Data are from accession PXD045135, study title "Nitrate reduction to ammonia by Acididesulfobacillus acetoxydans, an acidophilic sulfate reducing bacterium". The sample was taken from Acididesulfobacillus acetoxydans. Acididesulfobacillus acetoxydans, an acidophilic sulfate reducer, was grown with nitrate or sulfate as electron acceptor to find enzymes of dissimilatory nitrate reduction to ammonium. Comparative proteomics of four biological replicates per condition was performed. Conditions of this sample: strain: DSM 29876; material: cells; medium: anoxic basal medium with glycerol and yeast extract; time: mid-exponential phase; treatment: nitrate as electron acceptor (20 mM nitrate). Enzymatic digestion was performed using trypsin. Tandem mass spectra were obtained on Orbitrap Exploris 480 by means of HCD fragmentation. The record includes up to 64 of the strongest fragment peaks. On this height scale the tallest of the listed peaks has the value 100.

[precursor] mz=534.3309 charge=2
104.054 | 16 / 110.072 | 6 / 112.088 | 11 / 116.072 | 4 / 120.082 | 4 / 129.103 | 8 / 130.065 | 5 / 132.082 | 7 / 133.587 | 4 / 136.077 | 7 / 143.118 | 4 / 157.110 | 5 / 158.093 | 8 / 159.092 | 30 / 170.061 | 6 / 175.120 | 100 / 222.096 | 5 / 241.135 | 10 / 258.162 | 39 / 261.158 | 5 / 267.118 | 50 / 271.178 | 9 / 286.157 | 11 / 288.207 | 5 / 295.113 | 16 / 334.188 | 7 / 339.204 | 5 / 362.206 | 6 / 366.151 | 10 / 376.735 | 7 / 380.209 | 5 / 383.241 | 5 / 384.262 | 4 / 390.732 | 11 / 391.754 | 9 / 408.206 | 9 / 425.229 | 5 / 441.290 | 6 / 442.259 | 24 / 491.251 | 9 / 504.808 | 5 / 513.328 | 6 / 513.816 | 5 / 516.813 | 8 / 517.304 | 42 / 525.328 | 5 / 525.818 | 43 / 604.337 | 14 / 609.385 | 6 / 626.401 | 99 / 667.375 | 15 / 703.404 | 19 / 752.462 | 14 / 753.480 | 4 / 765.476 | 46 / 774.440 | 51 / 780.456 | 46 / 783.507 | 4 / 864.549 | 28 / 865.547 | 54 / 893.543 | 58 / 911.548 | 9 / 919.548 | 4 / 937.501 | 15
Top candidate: WVRPQLIR (prob. 99%)
Modifications: none
Matched intensity: 64%
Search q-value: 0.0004
Source protein: CBS domain protein (DEACI_1908, A0A8S0WND8)
Species: Acididesulfobacillus acetoxydans
Stretches of unproven order: P4-Q5
Assigned peaks:
- 112.088: imm R-NH3
- 157.110: y1-H2O
- 158.093: y1-NH3
- 159.092: imm W
- 175.120: y1
- 258.162: a2
- 271.178: y2-NH3
- 286.157: b2
- 288.207: y2
- 334.188: b5++
- 339.204: internal-PQL
- 383.241: y6-NH3++
- 384.262: y3-NH3
- 390.732: b6++
- 391.754: y6++
- 425.229: b3-NH3
- 441.290: y7++
- 442.259: b3
- 525.328: parent-H2O++
- 525.818: parent-NH3++
- 626.401: y5
- 667.375: b5
- 752.462: a6
- 765.476: y6-NH3
- 780.456: b6
- 864.549: y7-NH3
- 865.547: a7
- 893.543: b7
Apparently also in the isolation window: MYAVIETGGK [z=2] - y3 261.158, b2 295.113, y4 362.206, b3 366.151, y5 491.251, y6 604.337, y7 703.404, y8 774.440, y9 937.501